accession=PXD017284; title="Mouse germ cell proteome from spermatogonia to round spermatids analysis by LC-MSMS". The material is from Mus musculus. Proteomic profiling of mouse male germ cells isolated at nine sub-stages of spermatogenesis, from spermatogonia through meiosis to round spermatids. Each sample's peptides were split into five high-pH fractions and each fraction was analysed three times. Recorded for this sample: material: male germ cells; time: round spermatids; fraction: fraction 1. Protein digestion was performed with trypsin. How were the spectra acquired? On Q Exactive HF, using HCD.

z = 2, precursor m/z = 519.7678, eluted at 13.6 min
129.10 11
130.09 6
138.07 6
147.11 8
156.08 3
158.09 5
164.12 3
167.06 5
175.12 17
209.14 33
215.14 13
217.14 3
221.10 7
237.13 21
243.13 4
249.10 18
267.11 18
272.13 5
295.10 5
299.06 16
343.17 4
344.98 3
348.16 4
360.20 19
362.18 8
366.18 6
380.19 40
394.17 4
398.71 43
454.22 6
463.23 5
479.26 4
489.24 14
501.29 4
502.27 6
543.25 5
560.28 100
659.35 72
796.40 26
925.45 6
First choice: IEHVAEANR
Confidence: 0.99
Elemental formula: C43H71N15O15; Precursor error: -4.2 ppm; Cleavages seen: 7 of 8; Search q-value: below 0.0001; Protein: HDGF like 1 (Hdgfl1, Q2VPR5); Location: 29-37; Protein's organism: Mus musculus
Peaks accounted for:
m/z 158.09: y1-NH3
m/z 175.12: y1
m/z 209.14: internal HV-CO
m/z 215.14: a2
m/z 237.13: internal HV
m/z 243.13: b2
m/z 249.10: internal EH-H2O
m/z 267.11: internal EH
m/z 272.13: y2-NH3
m/z 343.17: y3-NH3
m/z 348.16: internal EHV-H2O
m/z 360.20: y3
m/z 362.18: b3-H2O
m/z 366.18: internal EHV
m/z 380.19: b3
m/z 398.71: y7(2+)
m/z 454.22: y8-H2O(2+)
m/z 463.23: y8(2+)
m/z 479.26: b4
m/z 489.24: y4
m/z 543.25: y5-NH3
m/z 560.28: y5
m/z 659.35: y6
m/z 796.40: y7
m/z 925.45: y8